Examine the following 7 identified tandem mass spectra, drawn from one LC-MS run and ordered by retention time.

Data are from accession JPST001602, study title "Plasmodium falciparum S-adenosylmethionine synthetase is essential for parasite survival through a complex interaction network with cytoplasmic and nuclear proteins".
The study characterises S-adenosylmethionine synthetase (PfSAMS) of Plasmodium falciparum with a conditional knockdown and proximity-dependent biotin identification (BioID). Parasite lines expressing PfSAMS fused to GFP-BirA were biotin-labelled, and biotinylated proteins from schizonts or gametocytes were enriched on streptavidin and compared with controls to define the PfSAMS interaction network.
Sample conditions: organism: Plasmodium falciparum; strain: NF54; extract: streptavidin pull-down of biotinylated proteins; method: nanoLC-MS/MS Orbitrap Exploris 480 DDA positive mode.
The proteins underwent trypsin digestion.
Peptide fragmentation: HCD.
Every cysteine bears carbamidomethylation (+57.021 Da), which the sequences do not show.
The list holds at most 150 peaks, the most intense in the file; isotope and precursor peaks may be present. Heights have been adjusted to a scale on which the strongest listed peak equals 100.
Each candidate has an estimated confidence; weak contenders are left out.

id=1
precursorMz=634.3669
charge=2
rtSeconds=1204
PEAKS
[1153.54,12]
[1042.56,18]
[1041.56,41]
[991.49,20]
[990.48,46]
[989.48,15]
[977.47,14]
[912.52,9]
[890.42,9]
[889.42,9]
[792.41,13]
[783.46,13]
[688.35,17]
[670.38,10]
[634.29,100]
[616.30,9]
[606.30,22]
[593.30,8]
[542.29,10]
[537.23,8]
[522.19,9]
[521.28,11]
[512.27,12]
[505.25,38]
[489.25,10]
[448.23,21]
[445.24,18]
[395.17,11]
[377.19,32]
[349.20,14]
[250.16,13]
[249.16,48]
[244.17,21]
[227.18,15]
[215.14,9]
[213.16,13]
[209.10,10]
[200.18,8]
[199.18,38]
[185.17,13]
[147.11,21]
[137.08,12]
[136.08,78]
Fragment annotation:
- 147.11: y1
- 199.18: a2
- 200.18: a2 isotope
- 227.18: b2
- 244.17: y2
- 512.27: y9-H2O++
- 521.28: y9++
- 542.29: y5
- 670.38: y6
- 783.46: y7
- 912.52: y8
- 1041.56: y9
- 1042.56: y9 isotope
Best hit: IIEELKNPSPK
Confidence: firm

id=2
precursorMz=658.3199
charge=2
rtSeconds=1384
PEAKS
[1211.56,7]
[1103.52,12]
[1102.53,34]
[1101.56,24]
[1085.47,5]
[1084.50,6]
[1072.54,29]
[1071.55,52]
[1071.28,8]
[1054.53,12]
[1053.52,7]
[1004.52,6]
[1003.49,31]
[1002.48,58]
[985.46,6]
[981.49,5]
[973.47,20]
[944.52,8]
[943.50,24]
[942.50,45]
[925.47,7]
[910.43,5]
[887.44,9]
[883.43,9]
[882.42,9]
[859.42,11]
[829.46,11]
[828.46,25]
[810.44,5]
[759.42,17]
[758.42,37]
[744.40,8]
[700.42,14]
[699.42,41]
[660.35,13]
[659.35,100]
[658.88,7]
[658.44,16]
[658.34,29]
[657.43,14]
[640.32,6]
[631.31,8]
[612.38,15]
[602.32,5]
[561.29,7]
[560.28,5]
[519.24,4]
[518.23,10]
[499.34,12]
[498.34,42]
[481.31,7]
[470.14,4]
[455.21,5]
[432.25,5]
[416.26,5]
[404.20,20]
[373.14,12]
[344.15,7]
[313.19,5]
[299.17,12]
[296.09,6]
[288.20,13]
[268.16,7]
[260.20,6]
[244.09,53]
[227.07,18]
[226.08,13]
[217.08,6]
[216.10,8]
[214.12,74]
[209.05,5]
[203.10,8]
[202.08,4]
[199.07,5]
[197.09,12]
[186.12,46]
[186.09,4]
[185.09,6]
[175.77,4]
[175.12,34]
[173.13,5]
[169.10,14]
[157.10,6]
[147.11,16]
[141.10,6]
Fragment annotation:
- 175.12: y1
- 186.12: a2
- 197.09: b2-NH3
- 214.12: b2
- 518.23: y4
- 519.24: y4 isotope
- 631.31: y5
- 744.40: y6
- 859.42: y7
- 973.47: y8
- 1084.50: y9-H2O
- 1085.47: y9-NH3
- 1102.53: y9
Best hit: NVENDLLNNDR
Confidence: firm
Probably mixed in: DQENESNPLLR, charge 2, m/z 657.82; its peaks: b2 244.09, y2 288.20, b3 373.14, y4 498.34, y5 612.38, y6 699.42, y7 828.46, y8 942.50, y9 1071.55

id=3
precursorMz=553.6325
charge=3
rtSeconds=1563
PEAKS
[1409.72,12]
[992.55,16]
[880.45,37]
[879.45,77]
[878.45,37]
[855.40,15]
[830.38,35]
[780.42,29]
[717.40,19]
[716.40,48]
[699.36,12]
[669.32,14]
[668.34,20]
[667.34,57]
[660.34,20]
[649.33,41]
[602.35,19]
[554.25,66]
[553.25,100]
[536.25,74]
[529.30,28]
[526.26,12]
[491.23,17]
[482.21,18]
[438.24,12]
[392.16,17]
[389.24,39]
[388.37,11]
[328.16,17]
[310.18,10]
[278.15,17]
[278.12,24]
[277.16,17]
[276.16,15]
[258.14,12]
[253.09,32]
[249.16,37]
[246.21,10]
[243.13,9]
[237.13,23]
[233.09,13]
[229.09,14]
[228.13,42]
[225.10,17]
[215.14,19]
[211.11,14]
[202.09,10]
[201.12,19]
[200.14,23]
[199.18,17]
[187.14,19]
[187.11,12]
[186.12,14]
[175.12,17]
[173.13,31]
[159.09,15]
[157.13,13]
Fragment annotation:
- 237.13: b2
- 258.14: y2-H2O
- 276.16: y2
- 328.16: internal NNV
- 389.24: y3
- 392.16: internal YNN
- 491.23: internal YNNV
- 536.25: b5-H2O
- 602.35: y5
- 649.33: b6-H2O
- 667.34: b6
- 668.34: b6 isotope
- 699.36: y6-NH3
- 716.40: y6
- 717.40: y6 isotope
- 780.42: b7
- 879.45: y7
- 880.45: y7 isotope
- 992.55: y8
Best hit: VHSETILYNNVIEK
Confidence: firm

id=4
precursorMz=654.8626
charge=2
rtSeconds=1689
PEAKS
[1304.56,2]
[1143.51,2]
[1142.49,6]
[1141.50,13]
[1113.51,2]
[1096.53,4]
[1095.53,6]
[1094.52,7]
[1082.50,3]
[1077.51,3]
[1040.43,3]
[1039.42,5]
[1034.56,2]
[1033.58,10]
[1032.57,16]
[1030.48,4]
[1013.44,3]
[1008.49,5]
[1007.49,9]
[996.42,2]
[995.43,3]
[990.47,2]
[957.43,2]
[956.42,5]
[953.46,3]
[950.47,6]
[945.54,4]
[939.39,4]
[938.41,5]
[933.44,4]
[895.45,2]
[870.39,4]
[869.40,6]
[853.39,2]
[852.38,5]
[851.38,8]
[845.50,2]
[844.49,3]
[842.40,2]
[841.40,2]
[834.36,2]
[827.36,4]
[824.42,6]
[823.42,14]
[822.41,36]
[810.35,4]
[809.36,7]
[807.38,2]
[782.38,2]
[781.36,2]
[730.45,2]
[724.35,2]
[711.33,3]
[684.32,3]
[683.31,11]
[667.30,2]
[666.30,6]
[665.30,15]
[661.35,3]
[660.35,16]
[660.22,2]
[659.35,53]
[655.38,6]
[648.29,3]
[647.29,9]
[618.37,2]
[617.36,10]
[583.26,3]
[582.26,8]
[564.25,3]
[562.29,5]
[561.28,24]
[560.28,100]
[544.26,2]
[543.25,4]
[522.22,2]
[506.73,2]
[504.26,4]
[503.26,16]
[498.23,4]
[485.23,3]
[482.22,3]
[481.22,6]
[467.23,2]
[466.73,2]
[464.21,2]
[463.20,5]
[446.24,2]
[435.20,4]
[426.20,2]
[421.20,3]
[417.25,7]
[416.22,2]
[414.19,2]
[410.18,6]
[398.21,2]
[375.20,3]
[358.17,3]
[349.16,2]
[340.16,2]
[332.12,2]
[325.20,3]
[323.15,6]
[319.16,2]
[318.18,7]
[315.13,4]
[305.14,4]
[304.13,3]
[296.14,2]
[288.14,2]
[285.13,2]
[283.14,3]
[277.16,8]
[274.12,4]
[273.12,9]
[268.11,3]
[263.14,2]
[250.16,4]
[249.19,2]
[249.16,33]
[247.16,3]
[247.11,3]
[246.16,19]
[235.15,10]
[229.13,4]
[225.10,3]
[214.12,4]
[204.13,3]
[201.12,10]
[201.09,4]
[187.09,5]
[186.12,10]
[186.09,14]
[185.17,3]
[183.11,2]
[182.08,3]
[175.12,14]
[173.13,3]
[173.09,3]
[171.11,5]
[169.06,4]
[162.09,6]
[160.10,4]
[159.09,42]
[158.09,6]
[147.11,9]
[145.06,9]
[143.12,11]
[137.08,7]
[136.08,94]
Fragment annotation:
- 136.08: Y immonium
- 137.08: Y immonium isotope
- 147.11: y1
- 249.16: a2
- 250.16: a2 isotope
- 277.16: b2
- 318.18: y3
- 416.22: internal LSTN
- 417.25: y4
- 617.36: y6
- 618.37: y6 isotope
- 730.45: y7
- 844.49: y8
- 845.50: y8 isotope
- 945.54: y9
- 1032.57: y10
- 1033.58: y10 isotope
Best hit: YLSTNISIVGNK
Confidence: firm
Probably mixed in: NAHSATTWSGQYVGGAEAR, charge 3, m/z 654.98; its peaks: y1 175.12, b2 186.09, y2 246.16, b3 323.15, y3 375.20, b4 410.18, y4 446.24, b5 481.22, y5 503.26, y6 560.28, b6 582.26, y7 659.35, b7 683.31, y8 822.41, b8 869.40, y9 950.47, b9 956.42, y10 1007.49, b10 1013.44, b11 1141.50

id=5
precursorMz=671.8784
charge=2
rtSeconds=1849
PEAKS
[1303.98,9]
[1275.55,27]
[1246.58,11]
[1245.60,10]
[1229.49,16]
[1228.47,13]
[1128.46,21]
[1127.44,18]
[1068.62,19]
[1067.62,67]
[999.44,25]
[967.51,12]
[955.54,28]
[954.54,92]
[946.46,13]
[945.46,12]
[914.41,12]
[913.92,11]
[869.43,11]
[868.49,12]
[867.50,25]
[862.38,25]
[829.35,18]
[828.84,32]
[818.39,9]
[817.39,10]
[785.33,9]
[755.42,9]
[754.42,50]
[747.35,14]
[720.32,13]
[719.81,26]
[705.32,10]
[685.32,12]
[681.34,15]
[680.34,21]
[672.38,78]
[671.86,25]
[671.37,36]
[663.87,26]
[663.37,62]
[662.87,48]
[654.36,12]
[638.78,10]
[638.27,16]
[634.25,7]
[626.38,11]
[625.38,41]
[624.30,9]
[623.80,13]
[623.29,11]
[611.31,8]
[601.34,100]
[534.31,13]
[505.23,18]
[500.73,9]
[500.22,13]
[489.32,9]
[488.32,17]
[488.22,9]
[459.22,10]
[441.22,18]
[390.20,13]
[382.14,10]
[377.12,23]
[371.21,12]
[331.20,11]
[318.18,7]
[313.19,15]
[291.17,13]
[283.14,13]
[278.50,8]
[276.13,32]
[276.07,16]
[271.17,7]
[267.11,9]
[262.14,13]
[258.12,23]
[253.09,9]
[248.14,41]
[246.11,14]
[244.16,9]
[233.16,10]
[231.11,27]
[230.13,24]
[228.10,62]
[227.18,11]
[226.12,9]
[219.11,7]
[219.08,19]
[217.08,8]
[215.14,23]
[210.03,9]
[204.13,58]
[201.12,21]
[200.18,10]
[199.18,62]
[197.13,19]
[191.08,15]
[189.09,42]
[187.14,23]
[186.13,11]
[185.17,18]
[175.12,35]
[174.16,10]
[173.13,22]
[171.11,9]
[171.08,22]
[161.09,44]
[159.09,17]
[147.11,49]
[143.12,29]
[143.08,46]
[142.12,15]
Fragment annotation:
- 175.12: y1
- 248.14: a2
- 258.12: b2-H2O
- 271.17: y2-NH3
- 276.13: b2
- 313.19: y5++
- 371.21: b3-H2O
- 459.22: b4-NH3
- 488.32: y4
- 534.31: y9++
- 625.38: y5
- 626.38: y5 isotope
- 662.87: precursor-H2O++
- 663.37: precursor-NH3++
- 754.42: y6
- 755.42: y6 isotope
- 867.50: y7
- 954.54: y8
- 955.54: y8 isotope
- 1067.62: y9
- 1068.62: y9 isotope
Best hit: QFLSLEHVTIR
Confidence: firm
Probably mixed in: STGISMYFEHDLEDGEGK, charge 3, m/z 672.30; its peaks: y1 147.11, b2 189.09, y2 204.13, b3 246.11, y4 390.20, y5 505.23, y7 747.35, y8 862.38, y9 999.44, y11 1275.55

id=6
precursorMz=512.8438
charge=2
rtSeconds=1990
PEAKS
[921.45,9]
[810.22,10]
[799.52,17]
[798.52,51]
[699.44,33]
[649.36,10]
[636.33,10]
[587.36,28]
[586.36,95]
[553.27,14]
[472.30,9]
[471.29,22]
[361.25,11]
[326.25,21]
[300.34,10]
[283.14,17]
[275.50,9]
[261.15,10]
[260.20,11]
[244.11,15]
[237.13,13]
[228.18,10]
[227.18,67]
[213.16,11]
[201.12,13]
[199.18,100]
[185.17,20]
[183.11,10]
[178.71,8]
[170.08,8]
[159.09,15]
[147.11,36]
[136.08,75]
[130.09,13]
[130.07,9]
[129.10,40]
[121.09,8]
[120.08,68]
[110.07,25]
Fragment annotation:
- 129.10: y1-H2O
- 130.09: y1-NH3
- 147.11: y1
- 185.17: internal LV-CO
- 199.18: a2
- 213.16: internal LV
- 227.18: b2
- 228.18: b2 isotope
- 260.20: y2
- 326.25: b3
- 361.25: y3
- 471.29: y4-H2O
- 472.30: y4-H2O isotope
- 586.36: y5
- 587.36: y5 isotope
- 699.44: y6
- 798.52: y7
- 799.52: y7 isotope
Best hit: LLVLPQTLK
Confidence: firm

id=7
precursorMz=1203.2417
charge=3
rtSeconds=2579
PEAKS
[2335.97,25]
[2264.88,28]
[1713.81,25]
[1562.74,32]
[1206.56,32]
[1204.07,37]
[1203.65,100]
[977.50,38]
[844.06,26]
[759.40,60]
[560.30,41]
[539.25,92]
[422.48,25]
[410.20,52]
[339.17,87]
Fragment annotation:
- 339.17: b3
- 410.20: b4
- 539.25: b5
- 560.30: y5
- 759.40: y7
- 977.50: y9
- 1206.56: y11
- 1562.74: y14
Best hit: [-17.0265]-QVQAEMGQIDSDKDGFISLNELNDAFAQNLDAK
Confidence: good